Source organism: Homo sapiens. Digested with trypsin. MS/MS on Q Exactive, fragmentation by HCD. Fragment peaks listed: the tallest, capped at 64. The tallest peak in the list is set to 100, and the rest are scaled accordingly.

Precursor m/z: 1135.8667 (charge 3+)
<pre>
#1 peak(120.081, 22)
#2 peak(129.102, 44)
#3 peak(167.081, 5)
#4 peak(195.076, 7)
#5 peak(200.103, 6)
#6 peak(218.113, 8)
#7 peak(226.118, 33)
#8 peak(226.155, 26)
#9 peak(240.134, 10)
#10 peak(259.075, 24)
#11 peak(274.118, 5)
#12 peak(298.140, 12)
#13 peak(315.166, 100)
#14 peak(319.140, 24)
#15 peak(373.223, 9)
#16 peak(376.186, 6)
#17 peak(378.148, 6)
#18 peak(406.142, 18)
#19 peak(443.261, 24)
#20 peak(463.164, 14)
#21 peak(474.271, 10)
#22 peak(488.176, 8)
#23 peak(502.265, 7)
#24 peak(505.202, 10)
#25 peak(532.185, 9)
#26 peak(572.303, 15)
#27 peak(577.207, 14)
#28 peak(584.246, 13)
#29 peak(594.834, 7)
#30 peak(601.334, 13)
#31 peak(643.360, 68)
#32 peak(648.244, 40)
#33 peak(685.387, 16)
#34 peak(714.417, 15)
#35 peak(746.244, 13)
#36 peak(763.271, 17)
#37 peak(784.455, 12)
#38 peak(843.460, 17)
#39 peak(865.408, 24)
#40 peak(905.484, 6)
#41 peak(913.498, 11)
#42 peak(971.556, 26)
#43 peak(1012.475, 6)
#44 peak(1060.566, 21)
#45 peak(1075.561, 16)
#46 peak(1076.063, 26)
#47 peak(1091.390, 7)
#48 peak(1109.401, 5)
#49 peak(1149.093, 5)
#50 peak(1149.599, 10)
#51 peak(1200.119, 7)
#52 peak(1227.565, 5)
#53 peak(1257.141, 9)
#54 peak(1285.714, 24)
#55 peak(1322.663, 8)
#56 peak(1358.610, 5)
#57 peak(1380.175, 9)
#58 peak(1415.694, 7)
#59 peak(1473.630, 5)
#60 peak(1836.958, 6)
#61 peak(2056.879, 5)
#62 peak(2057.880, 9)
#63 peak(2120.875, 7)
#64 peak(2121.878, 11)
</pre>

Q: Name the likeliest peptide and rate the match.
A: (-17.03)-QM(+15.99)FGNADMNTFPTFKFEDPKFEVIEKPQA
Reliability: confident

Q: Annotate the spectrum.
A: 315.166 [y3]; 643.360 [y11^2+]; 648.244 [b6]; 226.118 [int PQ]; 1076.063 [y18^2+ isotope]; 226.155 [int PK]; 1285.714 [y11]; 443.261 [y4]; 319.140 [int FGN]; 259.075 [b2]; 120.081 [F immonium]; 1060.566 [y9]; 406.142 [b3]; 763.271 [b7]; 685.387 [y6]; 1075.561 [y18^2+]; 572.303 [y5]; 714.417 [int PKFEVI]; 577.207 [b5]; 463.164 [b4]; 601.334 [int PKFEV]; 584.246 [b6-64]; 746.244 [b7-17]; 784.455 [y7]; 298.140 [y3-17]; 2121.878 [b18 isotope]; 913.498 [y8]; 474.271 [int PTFK]; 1149.599 [y19^2+ isotope]; 2057.880 [b18-64 isotope]; 373.223 [int PKF]; 218.113 [y2]; 195.076 [b2-64]; 502.265 [int PKFE]; 1091.390 [b10-18]; 594.834 [y10^2+]; 2120.875 [b18]; 378.148 [a3]; 376.186 [int FEV]; 200.103 [y2-18]; 2056.879 [b18-64]; 1109.401 [b10]; 1149.093 [y19^2+]

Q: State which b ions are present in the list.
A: b2, b3, b4, b5, b6, b7, b10 and b18.

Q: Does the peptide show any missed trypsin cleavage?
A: Total missed: 2 (after K15 and K20).

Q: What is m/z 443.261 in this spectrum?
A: The ion observed at m/z 443.261 is y4. It represents the last 4 residues (KPQA), charge 1+.

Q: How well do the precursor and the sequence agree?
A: The m/z should be 1135.8651 in theory, so the error is +1.4 ppm.